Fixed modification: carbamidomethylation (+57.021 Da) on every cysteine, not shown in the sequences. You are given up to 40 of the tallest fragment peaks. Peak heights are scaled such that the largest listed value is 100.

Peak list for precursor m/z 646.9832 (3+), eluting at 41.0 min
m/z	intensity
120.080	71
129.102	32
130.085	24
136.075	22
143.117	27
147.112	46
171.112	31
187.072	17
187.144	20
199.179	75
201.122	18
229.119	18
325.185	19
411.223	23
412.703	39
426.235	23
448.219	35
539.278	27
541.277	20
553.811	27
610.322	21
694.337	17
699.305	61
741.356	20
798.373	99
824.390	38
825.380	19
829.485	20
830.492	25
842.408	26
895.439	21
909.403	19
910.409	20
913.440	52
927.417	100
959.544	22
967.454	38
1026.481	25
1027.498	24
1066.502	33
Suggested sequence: TPLNPSMTAVEVCQTYK (confident, 98%)
Mass error: +2.6 ppm; Cleavages seen: 11 of 16; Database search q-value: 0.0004; From protein: RSD-2 domain-containing protein (rsd-2, Q9XUE3); Residues: 1044-1060; Measured neutral mass: 1937.928 Da
Peak annotations: {"147.11": "y1", "411.22": "y3", "539.28": "y4", "699.31": "y5", "798.37": "y6", "927.42": "y7", "1026.48": "y8", "426.24": "b4", "610.32": "b6", "741.36": "b7", "842.41": "b8", "913.44": "b9", "129.10": "y1-H2O", "130.09": "y1-NH3", "909.40": "y7-H2O", "910.41": "y7-NH3", "824.39": "b8-H2O", "825.38": "b8-NH3", "895.44": "b9-H2O", "171.11": "a2", "201.12": "int VE-CO", "229.12": "int VE", "325.19": "int PLN", "136.08": "immonium Y"}

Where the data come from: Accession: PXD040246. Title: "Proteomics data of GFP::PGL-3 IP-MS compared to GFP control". The sample derives from Caenorhabditis elegans. Protease used: trypsin. Fragmentation was carried out by HCD, with Orbitrap Exploris 480 as the instrument.